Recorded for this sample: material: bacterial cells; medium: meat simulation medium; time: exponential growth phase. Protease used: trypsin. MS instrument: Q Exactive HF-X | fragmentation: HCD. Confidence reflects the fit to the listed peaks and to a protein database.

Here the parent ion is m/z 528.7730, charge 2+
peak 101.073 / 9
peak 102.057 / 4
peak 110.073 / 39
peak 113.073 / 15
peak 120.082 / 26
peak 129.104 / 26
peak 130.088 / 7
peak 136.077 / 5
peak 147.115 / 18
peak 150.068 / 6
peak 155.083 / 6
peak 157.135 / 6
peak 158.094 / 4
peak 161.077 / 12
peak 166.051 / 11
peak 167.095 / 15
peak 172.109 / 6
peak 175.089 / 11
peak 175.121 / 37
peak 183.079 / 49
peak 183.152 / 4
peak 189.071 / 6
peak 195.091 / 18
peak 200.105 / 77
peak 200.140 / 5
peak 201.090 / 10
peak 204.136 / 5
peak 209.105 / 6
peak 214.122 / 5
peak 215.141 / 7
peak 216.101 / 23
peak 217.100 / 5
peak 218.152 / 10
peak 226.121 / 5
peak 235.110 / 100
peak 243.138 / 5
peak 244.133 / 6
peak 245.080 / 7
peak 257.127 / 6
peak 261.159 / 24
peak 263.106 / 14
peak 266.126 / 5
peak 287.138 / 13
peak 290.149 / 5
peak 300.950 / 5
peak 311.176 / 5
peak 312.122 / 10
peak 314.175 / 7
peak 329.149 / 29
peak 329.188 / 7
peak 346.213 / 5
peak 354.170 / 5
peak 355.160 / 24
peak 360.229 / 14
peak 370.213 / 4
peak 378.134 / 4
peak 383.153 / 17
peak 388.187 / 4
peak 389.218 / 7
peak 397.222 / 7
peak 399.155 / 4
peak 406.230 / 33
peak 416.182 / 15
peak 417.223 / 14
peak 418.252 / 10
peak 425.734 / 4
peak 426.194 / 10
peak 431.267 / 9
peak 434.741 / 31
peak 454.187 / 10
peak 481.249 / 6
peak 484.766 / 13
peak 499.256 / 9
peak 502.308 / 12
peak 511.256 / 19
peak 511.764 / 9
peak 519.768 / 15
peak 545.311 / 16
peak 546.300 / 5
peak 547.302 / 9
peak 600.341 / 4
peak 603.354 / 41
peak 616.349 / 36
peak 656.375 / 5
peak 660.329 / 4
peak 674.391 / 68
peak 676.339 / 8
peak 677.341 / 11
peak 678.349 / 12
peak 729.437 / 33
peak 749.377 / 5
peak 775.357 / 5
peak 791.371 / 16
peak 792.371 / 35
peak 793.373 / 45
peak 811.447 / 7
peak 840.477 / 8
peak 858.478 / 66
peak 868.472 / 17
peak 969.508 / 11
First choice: GMGHATLVDR 99%
Modified residues: none | Monoisotopic mass: 1055.5182 Da | Matched intensity: 28% | Backbone bonds with an ion: 8 of 9 | Residues the ladder does not order: G1-M2
Peak assignments: y6 = 674.391 | y5 = 603.354 | imm. H = 110.073 | y1 = 175.121 | y7++ = 406.230 | y8++ = 434.741 | a4 = 355.160 | y8 = 868.472 | b4 = 383.153 | prec-H2O++ = 519.768 | y4 = 502.308 | a2 = 161.077 | b5 = 454.187 | a5 = 426.194 | y7-H2O++ = 397.222 | y6-NH3++ = 329.188 | y3 = 389.218 | y7 = 811.447 | b2 = 189.071 | int. GHA = 266.126 | y6-H2O = 656.375 | b8-H2O = 749.377 | y2 = 290.149 | y8-H2O++ = 425.734 | y1-NH3 = 158.094